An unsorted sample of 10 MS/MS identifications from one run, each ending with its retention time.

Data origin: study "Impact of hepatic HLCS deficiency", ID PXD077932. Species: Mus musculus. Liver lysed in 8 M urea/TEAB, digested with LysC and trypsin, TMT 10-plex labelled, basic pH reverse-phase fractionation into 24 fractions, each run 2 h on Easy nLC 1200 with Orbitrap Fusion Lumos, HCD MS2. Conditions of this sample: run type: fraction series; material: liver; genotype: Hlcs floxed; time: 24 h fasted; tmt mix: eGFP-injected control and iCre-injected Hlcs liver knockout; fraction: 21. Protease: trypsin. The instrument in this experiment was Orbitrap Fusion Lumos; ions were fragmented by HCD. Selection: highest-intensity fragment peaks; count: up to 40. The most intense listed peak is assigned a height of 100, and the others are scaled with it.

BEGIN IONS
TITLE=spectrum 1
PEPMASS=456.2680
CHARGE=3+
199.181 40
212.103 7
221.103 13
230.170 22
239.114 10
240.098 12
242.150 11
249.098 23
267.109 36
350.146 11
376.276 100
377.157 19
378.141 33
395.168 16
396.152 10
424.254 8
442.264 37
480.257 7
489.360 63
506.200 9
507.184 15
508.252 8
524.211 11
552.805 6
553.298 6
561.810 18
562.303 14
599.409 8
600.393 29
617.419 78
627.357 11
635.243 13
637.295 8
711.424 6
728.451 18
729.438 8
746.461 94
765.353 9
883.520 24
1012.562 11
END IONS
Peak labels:
* 199.181 = a2
* 230.170 = tag ion
* 239.114 = int. EH-CO
* 242.150 = int. LQ
* 249.098 = int. EH-H2O
* 267.109 = int. EH
* 376.276 = y1
* 377.157 = int. QEH-H2O
* 378.141 = int. EHE-H2O
* 395.168 = int. QEH
* 396.152 = int. EHE
* 442.264 = y5^2
* 489.360 = y2
* 508.252 = int. LQEH
* 524.211 = int. QEHE
* 561.810 = y7-H2O^2
* 562.303 = y7-NH3^2
* 599.409 = y3-H2O
* 600.393 = y3-NH3
* 617.419 = y3
* 627.357 = y8^2
* 728.451 = y4-H2O
* 729.438 = y4-NH3
* 746.461 = y4
* 883.520 = y5
* 1012.562 = y6
Putative IDs:
#1 ILQEHEQIK(tmt), probability 0.99
tR = 28.3 min

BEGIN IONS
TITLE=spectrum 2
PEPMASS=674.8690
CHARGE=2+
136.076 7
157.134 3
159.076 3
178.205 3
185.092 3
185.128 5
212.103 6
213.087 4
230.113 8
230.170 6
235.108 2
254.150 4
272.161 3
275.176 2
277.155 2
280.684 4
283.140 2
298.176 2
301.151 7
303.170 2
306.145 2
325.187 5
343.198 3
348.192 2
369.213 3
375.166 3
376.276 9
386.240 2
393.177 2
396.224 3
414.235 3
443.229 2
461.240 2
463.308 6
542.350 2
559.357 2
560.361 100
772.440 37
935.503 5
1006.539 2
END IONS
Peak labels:
* 136.076 = Y immonium
* 157.134 = a2
* 159.076 = int. AS
* 185.092 = int. PS
* 185.128 = b2
* 212.103 = int. ASA-H2O
* 213.087 = int. PD
* 230.113 = int. ASA
* 230.170 = tag ion
* 235.108 = int. AY
* 254.150 = b3-H2O
* 272.161 = b3
* 301.151 = int. ASAA
* 306.145 = int. AAY
* 325.187 = b4-H2O
* 343.198 = b4
* 376.276 = y1
* 386.240 = a5
* 393.177 = int. SAAY
* 396.224 = b5-H2O
* 414.235 = b5
* 463.308 = y2
* 542.350 = y3-H2O
* 560.361 = y3
* 772.440 = y5
* 935.503 = y6
* 1006.539 = y7
Putative IDs:
#1 LASAAYPDPSK(tmt), probability 0.99
tR = 36.1 min

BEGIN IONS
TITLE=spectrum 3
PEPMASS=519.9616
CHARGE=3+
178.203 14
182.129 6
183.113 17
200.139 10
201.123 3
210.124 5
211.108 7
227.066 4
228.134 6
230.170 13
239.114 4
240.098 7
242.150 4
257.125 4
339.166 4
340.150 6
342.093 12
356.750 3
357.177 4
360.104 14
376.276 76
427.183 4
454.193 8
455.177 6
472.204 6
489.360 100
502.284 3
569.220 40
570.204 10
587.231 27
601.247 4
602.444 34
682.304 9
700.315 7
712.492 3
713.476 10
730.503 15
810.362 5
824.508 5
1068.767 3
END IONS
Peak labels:
* 200.139 = a2
* 210.124 = b2-H2O
* 211.108 = b2-NH3
* 228.134 = b2
* 230.170 = tag ion
* 242.150 = int. IQ
* 257.125 = int. QQ
* 339.166 = b3-H2O
* 340.150 = b3-NH3
* 342.093 = int. EDD-H2O
* 357.177 = b3
* 360.104 = int. EDD
* 376.276 = y1
* 454.193 = b4-H2O
* 455.177 = b4-NH3
* 472.204 = b4
* 489.360 = y2
* 569.220 = b5-H2O
* 570.204 = b5-NH3
* 587.231 = b5
* 602.444 = y3
* 682.304 = b6-H2O
* 700.315 = b6
* 712.492 = y4-H2O
* 713.476 = y4-NH3
* 730.503 = y4
* 810.362 = b7-H2O
Putative IDs:
#1 QVEDDIQQLLK(tmt), probability 0.99
tR = 63.8 min

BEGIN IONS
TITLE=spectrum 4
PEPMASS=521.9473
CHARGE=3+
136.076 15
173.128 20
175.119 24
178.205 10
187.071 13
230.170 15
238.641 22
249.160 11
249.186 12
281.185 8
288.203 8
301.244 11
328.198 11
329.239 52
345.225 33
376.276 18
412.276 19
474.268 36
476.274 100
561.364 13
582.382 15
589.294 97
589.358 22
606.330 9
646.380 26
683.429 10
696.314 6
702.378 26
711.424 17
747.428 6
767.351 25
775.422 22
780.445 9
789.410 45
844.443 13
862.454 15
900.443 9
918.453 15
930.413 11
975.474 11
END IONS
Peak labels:
* 175.119 = y1
* 187.071 = int. GE
* 230.170 = tag ion
* 301.244 = a1
* 328.198 = y2-NH3
* 329.239 = b1
* 345.225 = y2
* 412.276 = b2-CH4SO
* 474.268 = y3
* 476.274 = b2
* 561.364 = a3
* 582.382 = b4-CH4SO
* 589.294 = y4
* 589.358 = b3
* 646.380 = b4
* 702.378 = y5
* 711.424 = b5-CH4SO
* 747.428 = a5
* 775.422 = b5
* 789.410 = y6
* 844.443 = b6-H2O
* 862.454 = b6
* 900.443 = y7-H2O
* 918.453 = y7
* 975.474 = y8
Putative IDs:
#1 (tmt)-VM(ox)IGESIDEK(ac)R, probability 0.90
tR = 51.9 min

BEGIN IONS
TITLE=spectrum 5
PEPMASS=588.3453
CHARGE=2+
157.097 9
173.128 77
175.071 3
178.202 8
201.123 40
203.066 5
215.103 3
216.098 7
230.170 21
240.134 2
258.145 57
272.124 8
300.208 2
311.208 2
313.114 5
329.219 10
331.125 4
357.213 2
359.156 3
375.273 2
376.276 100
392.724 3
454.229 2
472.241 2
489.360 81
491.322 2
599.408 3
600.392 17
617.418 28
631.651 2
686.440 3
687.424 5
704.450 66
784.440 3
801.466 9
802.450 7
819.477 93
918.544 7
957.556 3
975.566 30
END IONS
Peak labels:
* 157.097 = int. GV
* 173.128 = a2
* 175.071 = int. DS-CO
* 201.123 = b2
* 203.066 = int. DS
* 215.103 = int. VD
* 216.098 = int. SQ
* 230.170 = tag ion
* 240.134 = b3-H2O
* 258.145 = b3
* 272.124 = int. GVD
* 313.114 = int. DSQ-H2O
* 329.219 = a4
* 331.125 = int. DSQ
* 357.213 = b4
* 359.156 = int. GVDS
* 376.276 = y1
* 454.229 = b5-H2O
* 472.241 = b5
* 489.360 = y2
* 599.408 = y3-H2O
* 600.392 = y3-NH3
* 617.418 = y3
* 686.440 = y4-H2O
* 687.424 = y4-NH3
* 704.450 = y4
* 801.466 = y5-H2O
* 802.450 = y5-NH3
* 819.477 = y5
* 918.544 = y6
* 957.556 = y7-H2O
* 975.566 = y7
Putative IDs:
#1 SLGVDSQIK(tmt), probability 0.99
tR = 40.2 min

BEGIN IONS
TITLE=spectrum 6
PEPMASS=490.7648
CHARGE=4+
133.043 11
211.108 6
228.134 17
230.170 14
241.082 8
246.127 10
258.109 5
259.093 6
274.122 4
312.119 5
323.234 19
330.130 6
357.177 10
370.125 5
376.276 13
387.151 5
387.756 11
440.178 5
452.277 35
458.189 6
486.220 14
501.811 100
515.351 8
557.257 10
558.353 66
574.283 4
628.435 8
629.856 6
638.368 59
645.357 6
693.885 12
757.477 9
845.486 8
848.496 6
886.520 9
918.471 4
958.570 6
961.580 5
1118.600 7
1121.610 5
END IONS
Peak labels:
* 133.043 = C(cam) immonium
* 211.108 = b2-NH3
* 228.134 = b2
* 230.170 = tag ion
* 241.082 = int. EE-H2O
* 246.127 = int. C(cam)L-CO
* 258.109 = int. QE
* 259.093 = int. EE
* 274.122 = int. C(cam)L
* 312.119 = int. EEA-H2O
* 323.234 = y3^2
* 330.130 = int. EEA
* 357.177 = b3
* 376.276 = y1
* 387.151 = int. QEE
* 387.756 = y4^2
* 452.277 = y5^2
* 458.189 = int. QEEA
* 486.220 = b4
* 501.811 = y6^2
* 515.351 = y2-NH3
* 557.257 = b5
* 558.353 = y7^2
* 628.435 = y3-NH3
* 629.856 = y8-NH3^2
* 638.368 = y8^2
* 693.885 = y9-NH3^2
* 757.477 = y4-NH3
* 886.520 = y5-NH3
Putative IDs:
#1 VQEEAQC(cam)LVEELRK(tmt), probability 0.99
tR = 57.7 min

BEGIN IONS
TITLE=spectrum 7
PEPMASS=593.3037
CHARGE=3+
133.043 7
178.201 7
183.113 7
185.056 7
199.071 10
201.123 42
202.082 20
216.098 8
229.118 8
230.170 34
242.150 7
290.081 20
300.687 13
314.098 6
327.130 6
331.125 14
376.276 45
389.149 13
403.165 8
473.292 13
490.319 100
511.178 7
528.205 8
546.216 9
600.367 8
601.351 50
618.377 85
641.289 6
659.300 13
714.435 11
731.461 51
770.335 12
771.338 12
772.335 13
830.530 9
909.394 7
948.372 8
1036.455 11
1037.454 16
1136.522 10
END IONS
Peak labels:
* 133.043 = C(cam) immonium
* 185.056 = b2-NH3
* 201.123 = int. EV-CO
* 202.082 = b2
* 216.098 = int. SQ
* 229.118 = int. EV
* 230.170 = tag ion
* 242.150 = int. QL
* 290.081 = int. C(cam)E
* 314.098 = b3-NH3
* 331.125 = b3
* 376.276 = y1
* 389.149 = int. C(cam)EV
* 403.165 = int. LC(cam)E
* 473.292 = y2-NH3
* 490.319 = y2
* 528.205 = b5-H2O
* 546.216 = b5
* 600.367 = y3-H2O
* 601.351 = y3-NH3
* 618.377 = y3
* 641.289 = b6-H2O
* 659.300 = b6
* 714.435 = y4-NH3
* 731.461 = y4
* 830.530 = y5
* 948.372 = b8
Putative IDs:
#1 SNESQLC(cam)EVLQNK(tmt), probability 0.99
tR = 57.6 min

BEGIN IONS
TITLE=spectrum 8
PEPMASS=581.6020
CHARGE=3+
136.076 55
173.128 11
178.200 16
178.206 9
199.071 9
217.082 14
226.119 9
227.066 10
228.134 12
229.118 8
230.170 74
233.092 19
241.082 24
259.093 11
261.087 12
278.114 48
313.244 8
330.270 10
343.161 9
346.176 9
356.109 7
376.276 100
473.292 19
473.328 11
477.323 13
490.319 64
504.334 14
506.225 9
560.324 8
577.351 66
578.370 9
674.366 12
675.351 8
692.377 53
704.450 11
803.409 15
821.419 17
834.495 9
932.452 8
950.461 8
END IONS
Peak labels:
* 136.076 = Y immonium
* 199.071 = int. SE-H2O
* 217.082 = int. SE
* 228.134 = int. NL
* 229.118 = int. LD
* 230.170 = tag ion
* 241.082 = int. EE-H2O
* 259.093 = int. EE
* 261.087 = b2-NH3
* 278.114 = b2
* 343.161 = int. NLD
* 376.276 = y1
* 473.292 = y2-NH3
* 490.319 = y2
* 506.225 = b4
* 560.324 = y3-NH3
* 577.351 = y3
* 674.366 = y4-H2O
* 675.351 = y4-NH3
* 692.377 = y4
* 803.409 = y5-H2O
* 821.419 = y5
* 932.452 = y6-H2O
* 950.461 = y6
Putative IDs:
#1 YNLDASEEEDSNK(tmt), probability 0.99
tR = 37.0 min

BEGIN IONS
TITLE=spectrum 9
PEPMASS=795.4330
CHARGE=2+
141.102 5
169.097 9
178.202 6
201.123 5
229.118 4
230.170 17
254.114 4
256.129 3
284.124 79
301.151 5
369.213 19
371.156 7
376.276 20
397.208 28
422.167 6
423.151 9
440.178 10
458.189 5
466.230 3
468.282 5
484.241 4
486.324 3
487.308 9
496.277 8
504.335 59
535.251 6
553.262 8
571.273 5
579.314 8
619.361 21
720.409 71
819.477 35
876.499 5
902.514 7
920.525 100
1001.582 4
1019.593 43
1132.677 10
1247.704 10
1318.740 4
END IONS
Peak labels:
* 141.102 = int. PA-CO
* 169.097 = int. PA
* 201.123 = int. VT
* 229.118 = int. DL
* 230.170 = tag ion
* 254.114 = b3-H2O
* 256.129 = int. SPA
* 284.124 = int. PAD
* 371.156 = int. SPAD
* 376.276 = y1
* 397.208 = int. PADL
* 440.178 = b5-H2O
* 458.189 = b5
* 486.324 = y2-H2O
* 487.308 = y2-NH3
* 496.277 = int. PADLV
* 504.335 = y2
* 553.262 = b6-H2O
* 571.273 = b6
* 619.361 = y3
* 720.409 = y4
* 819.477 = y5
* 902.514 = y6-H2O
* 920.525 = y6
* 1001.582 = y7-H2O
* 1019.593 = y7
* 1132.677 = y8
* 1247.704 = y9
* 1318.740 = y10
Putative IDs:
#1 SSPADLVTVTDQK(tmt), probability 0.99
tR = 53.8 min

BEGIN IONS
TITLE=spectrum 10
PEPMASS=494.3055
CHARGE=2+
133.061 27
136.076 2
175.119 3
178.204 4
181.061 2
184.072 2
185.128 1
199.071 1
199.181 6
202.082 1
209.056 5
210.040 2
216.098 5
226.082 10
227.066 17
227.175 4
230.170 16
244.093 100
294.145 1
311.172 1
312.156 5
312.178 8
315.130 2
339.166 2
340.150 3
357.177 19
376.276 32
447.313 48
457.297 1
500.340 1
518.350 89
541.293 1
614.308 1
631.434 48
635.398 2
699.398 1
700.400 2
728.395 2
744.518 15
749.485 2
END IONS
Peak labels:
* 185.128 = int. LA
* 199.181 = int. LL-CO
* 216.098 = a2
* 226.082 = b2-H2O
* 227.066 = b2-NH3
* 227.175 = int. LL
* 230.170 = tag ion
* 244.093 = b2
* 339.166 = b3-H2O
* 340.150 = b3-NH3
* 357.177 = b3
* 376.276 = y1
* 447.313 = y2
* 500.340 = y3-H2O
* 518.350 = y3
* 541.293 = b5
* 631.434 = y4
* 744.518 = y5
Putative IDs:
#1 DQLLAAK(tmt), probability 0.99
tR = 39.2 min